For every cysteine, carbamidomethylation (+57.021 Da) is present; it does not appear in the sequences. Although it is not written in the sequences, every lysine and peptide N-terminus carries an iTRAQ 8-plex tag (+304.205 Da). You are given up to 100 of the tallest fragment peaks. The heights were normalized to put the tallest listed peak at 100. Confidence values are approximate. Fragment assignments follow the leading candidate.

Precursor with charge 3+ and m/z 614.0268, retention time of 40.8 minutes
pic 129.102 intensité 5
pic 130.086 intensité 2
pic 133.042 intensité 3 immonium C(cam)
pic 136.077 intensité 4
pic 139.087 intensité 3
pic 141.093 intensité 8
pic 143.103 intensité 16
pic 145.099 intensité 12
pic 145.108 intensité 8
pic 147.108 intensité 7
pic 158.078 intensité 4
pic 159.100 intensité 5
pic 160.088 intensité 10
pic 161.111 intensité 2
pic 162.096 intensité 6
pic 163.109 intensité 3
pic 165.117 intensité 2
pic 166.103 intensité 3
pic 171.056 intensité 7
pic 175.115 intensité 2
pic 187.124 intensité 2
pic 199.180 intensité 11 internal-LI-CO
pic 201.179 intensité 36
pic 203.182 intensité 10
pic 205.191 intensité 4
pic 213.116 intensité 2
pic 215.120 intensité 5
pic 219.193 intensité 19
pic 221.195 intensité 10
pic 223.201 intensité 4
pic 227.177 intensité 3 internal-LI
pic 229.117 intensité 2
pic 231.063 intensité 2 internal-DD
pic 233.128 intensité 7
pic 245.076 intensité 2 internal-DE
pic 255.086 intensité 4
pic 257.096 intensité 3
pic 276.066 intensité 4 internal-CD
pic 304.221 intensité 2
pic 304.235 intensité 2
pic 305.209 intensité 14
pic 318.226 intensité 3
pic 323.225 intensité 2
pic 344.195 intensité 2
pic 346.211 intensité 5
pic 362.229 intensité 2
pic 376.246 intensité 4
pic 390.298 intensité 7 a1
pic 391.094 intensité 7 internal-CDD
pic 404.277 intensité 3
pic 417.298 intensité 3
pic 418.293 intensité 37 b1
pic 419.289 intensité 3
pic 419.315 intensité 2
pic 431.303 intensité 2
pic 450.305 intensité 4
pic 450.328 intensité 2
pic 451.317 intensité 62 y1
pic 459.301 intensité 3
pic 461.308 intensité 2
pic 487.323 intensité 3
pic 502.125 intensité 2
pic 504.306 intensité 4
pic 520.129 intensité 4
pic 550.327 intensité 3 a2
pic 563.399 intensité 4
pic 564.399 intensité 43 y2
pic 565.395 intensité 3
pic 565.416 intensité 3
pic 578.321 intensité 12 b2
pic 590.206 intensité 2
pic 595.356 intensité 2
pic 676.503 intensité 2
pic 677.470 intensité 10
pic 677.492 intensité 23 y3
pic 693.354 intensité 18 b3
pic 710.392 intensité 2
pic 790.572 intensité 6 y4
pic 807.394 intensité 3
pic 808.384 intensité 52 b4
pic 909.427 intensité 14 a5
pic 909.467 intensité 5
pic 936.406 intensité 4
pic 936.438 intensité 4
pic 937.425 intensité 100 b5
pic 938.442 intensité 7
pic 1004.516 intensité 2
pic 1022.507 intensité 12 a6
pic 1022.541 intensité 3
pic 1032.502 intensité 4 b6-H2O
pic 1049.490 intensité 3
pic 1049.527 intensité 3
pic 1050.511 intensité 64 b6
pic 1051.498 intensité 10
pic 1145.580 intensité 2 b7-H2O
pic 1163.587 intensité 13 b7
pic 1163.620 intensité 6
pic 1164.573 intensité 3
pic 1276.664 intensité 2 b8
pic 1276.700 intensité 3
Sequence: ICDDELILIK
Conf.: confident, 99%
PTMs: only the fixed ones
Error: -2.8 ppm
Share of listed intensity explained: 58%
Bond coverage: 9 of 9
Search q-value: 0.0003
Neutral mass: 1839.059 Da

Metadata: Species sampled: Mus musculus. The proteins had been digested by trypsin. Spectra from TripleTOF 5600.